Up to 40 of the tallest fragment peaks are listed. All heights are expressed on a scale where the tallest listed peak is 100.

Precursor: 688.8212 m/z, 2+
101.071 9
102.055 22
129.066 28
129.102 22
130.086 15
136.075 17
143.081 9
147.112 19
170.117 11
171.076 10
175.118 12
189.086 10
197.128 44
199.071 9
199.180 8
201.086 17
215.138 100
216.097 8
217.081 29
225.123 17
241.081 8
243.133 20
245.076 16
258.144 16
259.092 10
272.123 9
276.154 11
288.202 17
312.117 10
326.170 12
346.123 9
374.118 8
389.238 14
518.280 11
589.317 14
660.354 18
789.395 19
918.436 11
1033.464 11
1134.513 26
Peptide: EITDEEAAELEK
Probability: 90%
Close rivals: none close
Modified residues: none | Elemental formula: C57H93N13O26 | Calculated monoisotopic mass: 1375.6355 Da | Backbone bonds with an ion: 10 of 11 | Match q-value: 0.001 | Precursor neutral mass: 1375.628 Da | Stretches of unproven order: E1-I2
Annotated peaks:
  102.055 a1
  129.102 y1-H2O
  130.086 y1-NH3
  143.081 internal AA
  147.112 y1
  189.086 internal TD-CO
  199.071 internal TD-H2O
  201.086 internal EA
  215.138 a2
  217.081 internal TD
  225.123 b2-H2O
  241.081 internal EE-H2O
  243.133 b2
  245.076 internal DE
  258.144 y2-H2O
  259.092 internal EE
  272.123 internal EAA
  276.154 y2
  326.170 b3-H2O
  346.123 internal TDE
  374.118 internal DEE
  389.238 y3
  518.280 y4
  589.317 y5
  660.354 y6
  789.395 y7
  918.436 y8
  1033.464 y9
  1134.513 y10

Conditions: Species of origin: Brugia malayi. Proteolytic enzyme: trypsin. Instrument: Q Exactive, HCD.